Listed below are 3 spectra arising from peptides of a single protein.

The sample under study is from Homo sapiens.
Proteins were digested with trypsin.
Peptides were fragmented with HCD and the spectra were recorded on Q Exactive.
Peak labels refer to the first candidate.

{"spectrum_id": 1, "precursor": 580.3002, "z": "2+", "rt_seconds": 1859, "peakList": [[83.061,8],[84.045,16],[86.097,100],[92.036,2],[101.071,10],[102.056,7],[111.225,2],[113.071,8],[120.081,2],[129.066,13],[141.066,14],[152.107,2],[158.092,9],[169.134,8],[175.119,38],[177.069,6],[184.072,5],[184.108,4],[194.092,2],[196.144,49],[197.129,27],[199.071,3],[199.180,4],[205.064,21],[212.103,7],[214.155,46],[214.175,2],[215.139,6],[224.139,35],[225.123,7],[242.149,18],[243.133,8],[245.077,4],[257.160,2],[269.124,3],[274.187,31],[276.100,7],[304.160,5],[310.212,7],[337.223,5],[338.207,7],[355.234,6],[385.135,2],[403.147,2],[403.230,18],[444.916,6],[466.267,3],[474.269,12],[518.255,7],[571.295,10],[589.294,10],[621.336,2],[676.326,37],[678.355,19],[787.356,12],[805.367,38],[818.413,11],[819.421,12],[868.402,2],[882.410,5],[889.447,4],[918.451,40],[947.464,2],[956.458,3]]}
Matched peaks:
86.097 → imm L/I
214.155 → a2+
918.451 → y8+
175.119 → y1+
805.367 → y7+
676.326 → y6+
224.139 → b2-H2O+
274.187 → y2+
242.149 → b2+
403.230 → y3+
84.045 → imm E-H2O
787.356 → y7-H2O+
571.295 → precursor-H2O++
589.294 → y5+
101.071 → a1+
158.092 → y1-NH3+
243.133 → internal-IE
102.056 → imm E
338.207 → b3-NH3+
518.255 → y4+
225.123 → b2-NH3+
215.139 → internal-IE-CO
355.234 → b3+
337.223 → b3-H2O+
245.077 → internal-DE
466.267 → b4-H2O+
403.147 → internal-ESAD
868.402 → b8-H2O+
257.160 → y2-NH3+
Candidate sequences:
1) QLIESADEVR	near certain

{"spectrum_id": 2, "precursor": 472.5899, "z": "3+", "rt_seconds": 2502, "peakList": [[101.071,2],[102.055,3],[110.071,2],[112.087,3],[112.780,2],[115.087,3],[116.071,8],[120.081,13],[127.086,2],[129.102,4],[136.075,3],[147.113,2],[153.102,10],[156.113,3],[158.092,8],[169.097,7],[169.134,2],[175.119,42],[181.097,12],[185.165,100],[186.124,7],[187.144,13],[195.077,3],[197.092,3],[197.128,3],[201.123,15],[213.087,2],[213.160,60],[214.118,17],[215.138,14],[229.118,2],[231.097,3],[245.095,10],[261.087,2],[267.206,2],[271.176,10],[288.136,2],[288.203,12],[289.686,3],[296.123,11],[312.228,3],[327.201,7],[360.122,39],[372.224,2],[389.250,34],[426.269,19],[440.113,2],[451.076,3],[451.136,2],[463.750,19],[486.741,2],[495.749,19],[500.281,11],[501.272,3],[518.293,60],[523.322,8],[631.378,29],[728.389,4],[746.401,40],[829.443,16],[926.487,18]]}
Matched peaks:
185.165 → a2+
213.160 → b2+
518.293 → y4+
175.119 → y1+
746.401 → y6+
360.122 → internal-PM(ox)D
389.250 → y3+
631.378 → y5+
495.749 → y8++
426.269 → b4+
463.750 → y8-CH4SO++
926.487 → y8-CH4SO+
214.118 → internal-VN
829.443 → y7-CH4SO+
201.123 → internal-DL-CO
215.138 → internal-TI
187.144 → internal-TI-CO
288.203 → y2+
500.281 → y4-H2O+
245.095 → internal-PM(ox)
271.176 → y2-NH3+
158.092 → y1-NH3+
523.322 → b5+
327.201 → internal-IVN
186.124 → y3-H2O++
728.389 → y6-H2O+
102.055 → imm E
197.128 → internal-TI-H2O
231.097 → internal-ET
312.228 → b3+
112.087 → imm R-NH3
486.741 → y8-H2O++
372.224 → y3-NH3+
229.118 → internal-DL
213.087 → internal-ET-H2O
Candidate sequences:
1) VIVNPM(ox)DLETIR	near certain

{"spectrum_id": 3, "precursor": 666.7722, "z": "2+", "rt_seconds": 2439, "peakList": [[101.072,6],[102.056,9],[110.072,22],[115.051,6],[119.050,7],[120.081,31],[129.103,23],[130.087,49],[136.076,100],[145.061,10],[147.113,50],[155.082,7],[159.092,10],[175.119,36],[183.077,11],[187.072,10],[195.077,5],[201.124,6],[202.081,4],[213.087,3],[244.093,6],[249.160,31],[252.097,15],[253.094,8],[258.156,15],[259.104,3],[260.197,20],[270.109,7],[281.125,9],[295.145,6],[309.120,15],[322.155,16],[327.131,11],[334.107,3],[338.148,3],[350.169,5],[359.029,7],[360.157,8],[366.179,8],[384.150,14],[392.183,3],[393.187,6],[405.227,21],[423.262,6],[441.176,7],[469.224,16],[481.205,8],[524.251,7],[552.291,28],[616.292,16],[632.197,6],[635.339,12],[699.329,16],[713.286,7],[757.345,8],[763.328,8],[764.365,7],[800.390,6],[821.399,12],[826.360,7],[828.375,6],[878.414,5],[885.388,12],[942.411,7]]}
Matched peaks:
175.119 → y1+
120.081 → imm F
552.291 → y4-CH4SO+
405.227 → y3-CH4SO+
322.155 → y2+
699.329 → y5-CH4SO+
469.224 → y3+
616.292 → y4+
258.156 → y2-CH4SO+
309.120 → b4-H2O+
252.097 → b3-H2O+
384.150 → b5+
183.077 → b2+
327.131 → b4+
102.056 → imm E
763.328 → y5+
441.176 → b6+
270.109 → b3+
942.411 → y8-CH4SO+
155.082 → a2+
828.375 → y6-CH4SO+
244.093 → internal-GGE
101.072 → imm Q
202.081 → internal-SGG
334.107 → internal-GEM(ox)
259.104 → internal-SGGG
Candidate sequences:
1) (pyro)-QASGGGEM(ox)FFM(ox)R	near certain

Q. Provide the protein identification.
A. Transcription initiation factor TFIID subunit 1 (TAF1, P21675).